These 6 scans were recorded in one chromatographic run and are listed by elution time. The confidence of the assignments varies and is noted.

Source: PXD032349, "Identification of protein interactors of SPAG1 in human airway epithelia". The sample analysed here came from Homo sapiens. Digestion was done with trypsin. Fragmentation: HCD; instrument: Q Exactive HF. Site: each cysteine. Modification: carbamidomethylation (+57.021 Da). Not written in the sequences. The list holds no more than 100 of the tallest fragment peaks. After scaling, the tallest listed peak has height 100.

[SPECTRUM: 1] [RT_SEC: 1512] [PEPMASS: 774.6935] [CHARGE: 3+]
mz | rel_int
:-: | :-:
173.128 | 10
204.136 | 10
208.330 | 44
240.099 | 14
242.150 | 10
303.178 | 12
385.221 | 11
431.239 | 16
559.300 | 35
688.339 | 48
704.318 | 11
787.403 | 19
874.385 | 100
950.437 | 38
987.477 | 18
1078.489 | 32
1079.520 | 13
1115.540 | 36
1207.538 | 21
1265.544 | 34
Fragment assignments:
303.178	y2+
431.239	y3+
559.300	y4+
688.339	y5+
787.403	y6+
950.437	y7+
1078.489	y8+
1207.538	y9+
385.221	b3+
874.385	b8+
987.477	b9+
1115.540	b10+
242.150	LQ internal
Peptide call: RLDGESSELQEQM(+31.99)VEQQQR
ID confidence: highly likely
Lower-ranked matches: none found
Modified residues: dioxidation on M13; Calculated monoisotopic mass: 2321.0554 Da; Precursor error: +1.4 ppm; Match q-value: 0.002; Source protein: Myosin-14 (MYH14, Q7Z406); Measured neutral mass: 2321.059 Da

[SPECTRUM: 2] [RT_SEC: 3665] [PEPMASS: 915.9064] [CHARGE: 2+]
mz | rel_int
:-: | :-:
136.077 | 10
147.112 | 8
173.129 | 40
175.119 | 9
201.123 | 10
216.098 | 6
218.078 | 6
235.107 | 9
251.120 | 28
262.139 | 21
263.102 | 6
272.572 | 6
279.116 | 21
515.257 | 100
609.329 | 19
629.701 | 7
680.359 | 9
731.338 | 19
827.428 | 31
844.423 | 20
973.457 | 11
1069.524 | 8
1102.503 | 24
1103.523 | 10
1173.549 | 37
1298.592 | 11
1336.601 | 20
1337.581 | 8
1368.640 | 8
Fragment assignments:
175.119	y1+
515.257	y4+
731.338	y6+
844.423	y7+
973.457	y8+
1102.503	y9+
1336.601	y11+
279.116	b2+
251.120	a2+
216.098	SQ internal
235.107	FS internal
136.077	imm Y
Peptide call: MFSQYAEELTDPENR with an M+1 precursor
ID confidence: almost certain
Lower-ranked matches: none found
Modified residues: none; Calculated monoisotopic mass: 1828.7938 Da; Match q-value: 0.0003; Source protein: Protein kintoun (DNAAF2, Q9NVR5); Measured neutral mass: 1829.798 Da (M+1 peak)

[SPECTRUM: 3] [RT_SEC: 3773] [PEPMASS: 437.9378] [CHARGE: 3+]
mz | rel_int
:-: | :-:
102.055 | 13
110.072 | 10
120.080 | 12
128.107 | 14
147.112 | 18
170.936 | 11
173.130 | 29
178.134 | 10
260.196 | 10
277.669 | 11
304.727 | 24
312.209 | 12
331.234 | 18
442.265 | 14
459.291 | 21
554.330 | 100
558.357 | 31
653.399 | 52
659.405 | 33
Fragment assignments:
147.112	y1+
260.196	y2+
331.234	y3+
459.291	y4+
558.357	y5+
659.405	y6+
312.209	b2+
554.330	b4+
277.669	b4++
653.399	b5+
442.265	y4-NH3+
128.107	a1+
102.055	imm E
Peptide call: (+42.01)-LRLEVTVQALK
ID confidence: highly likely
Lower-ranked matches: none found
Modified residues: acetylation on the N-terminus; Calculated monoisotopic mass: 1310.7922 Da; Precursor error: -0.5 ppm; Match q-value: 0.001; Source protein: Myosin-14 (MYH14, Q7Z406); Measured neutral mass: 1310.792 Da

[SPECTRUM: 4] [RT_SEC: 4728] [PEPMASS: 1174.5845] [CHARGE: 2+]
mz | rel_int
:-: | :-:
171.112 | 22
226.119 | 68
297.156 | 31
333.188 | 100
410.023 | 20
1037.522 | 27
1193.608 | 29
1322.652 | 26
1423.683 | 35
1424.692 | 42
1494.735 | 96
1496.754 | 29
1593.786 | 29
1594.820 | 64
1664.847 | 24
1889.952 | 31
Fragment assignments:
333.188	y3+
1037.522	y9+
1193.608	y11+
1322.652	y12+
1494.735	y14+
1664.847	y16+
1889.952	y18+
171.112	AV internal
226.119	PQ internal
297.156	PQA internal
Peptide call: EEPTPQAVATEGVFVTELDGTR with an M+2 precursor
ID confidence: highly likely
Lower-ranked matches: none found
Modified residues: none; Calculated monoisotopic mass: 2345.1387 Da; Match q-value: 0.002; Source protein: Dynein axonemal assembly factor 1 (DNAAF1, Q8NEP3); Measured neutral mass: 2347.154 Da (M+2 peak)

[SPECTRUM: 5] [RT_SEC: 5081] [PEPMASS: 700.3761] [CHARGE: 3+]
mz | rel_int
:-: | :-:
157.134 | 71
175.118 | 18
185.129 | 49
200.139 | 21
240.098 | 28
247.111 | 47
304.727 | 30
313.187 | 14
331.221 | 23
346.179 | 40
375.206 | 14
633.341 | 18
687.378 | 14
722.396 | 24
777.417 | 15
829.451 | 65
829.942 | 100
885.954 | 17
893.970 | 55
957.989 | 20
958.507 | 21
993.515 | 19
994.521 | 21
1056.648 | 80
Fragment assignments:
175.118	y1+
331.221	y2+
722.396	y12++
829.942	y14++
893.970	y15++
957.989	y16++
993.515	y17++
185.129	b2+
313.187	b3+
777.417	y13-H2O++
157.134	a2+
Peptide call: LAQQSQALQ(+0.98)ELISELDRR
ID confidence: more likely than not
Lower-ranked matches: none found
Measured neutral mass: 2098.106 Da

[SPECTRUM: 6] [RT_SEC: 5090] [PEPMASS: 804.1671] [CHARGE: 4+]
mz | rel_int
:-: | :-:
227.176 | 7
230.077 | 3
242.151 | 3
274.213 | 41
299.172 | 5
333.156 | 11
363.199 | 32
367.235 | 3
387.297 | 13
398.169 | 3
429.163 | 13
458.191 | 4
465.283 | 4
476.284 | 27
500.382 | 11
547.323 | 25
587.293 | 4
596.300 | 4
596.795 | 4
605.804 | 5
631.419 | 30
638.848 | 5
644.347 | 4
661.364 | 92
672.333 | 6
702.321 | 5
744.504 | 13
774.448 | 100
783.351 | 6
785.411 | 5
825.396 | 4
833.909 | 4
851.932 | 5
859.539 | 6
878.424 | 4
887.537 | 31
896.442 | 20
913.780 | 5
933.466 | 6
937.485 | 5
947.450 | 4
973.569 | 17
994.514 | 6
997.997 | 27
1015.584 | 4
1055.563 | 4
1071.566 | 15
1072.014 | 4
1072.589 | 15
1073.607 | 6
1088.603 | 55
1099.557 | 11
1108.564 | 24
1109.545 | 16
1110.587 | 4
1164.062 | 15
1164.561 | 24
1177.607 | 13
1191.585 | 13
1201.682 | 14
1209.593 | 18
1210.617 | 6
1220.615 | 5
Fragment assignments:
363.199	y3+
476.284	y4+
547.323	y5+
661.364	y6+
774.448	y7+
887.537	y8+
1015.584	y9+
429.163	b4+
783.351	b7+
896.442	b8+
1177.607	b11+
851.932	b16++
933.466	b17++
997.997	b18++
1164.062	b21++
1220.615	b22++
644.347	y6-NH3+
1201.682	y11-H2O+
878.424	b8-H2O+
227.176	II internal
230.077	N(+0.98)N internal
242.151	QI internal
299.172	GQI internal
333.156	FGQ internal
398.169	PN(+0.98)NA internal
1164.561	b21++ isotope
Peptide call: SPEDPEKLPIAKPN(+0.98)NAYEFGQIINALSTR
ID confidence: about even
Lower-ranked matches: SPEDPEKLPIAKPNN(+0.98)AYEFGQIINALSTR [about even]
Source protein: Sperm-associated antigen 1 (SPAG1, Q07617); Measured neutral mass: 3212.639 Da